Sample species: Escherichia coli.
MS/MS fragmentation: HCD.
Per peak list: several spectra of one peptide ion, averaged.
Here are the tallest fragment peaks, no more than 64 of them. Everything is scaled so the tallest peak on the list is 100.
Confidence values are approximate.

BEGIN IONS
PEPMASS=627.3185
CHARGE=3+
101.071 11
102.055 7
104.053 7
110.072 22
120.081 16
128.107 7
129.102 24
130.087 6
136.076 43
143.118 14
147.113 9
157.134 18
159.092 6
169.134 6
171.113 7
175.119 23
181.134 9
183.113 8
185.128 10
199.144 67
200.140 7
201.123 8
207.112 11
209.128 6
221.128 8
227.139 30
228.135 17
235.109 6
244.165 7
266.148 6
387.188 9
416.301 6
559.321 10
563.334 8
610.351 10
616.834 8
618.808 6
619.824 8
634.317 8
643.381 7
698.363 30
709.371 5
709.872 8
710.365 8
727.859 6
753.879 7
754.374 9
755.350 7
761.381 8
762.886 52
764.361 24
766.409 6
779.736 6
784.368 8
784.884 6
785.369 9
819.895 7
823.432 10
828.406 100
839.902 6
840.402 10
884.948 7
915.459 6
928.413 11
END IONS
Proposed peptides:
- ALQNWQQHIDEITQR - 90%
Mods: none
Chemical formula: C81H126N26O26
Residues the ladder does not order: A1-L2, N4-W5, Q6-I9, D10-Q14
Annotation:
immonium Q 101.071
immonium E 102.055
immonium H 110.072
a2 157.134
immonium W 159.092
y1 175.119
b2 185.128
y3-17 387.188
y10^2 634.317
y6 761.381
y12^2 784.368
y13-17^2 839.902
y13-17^2 M+1 840.402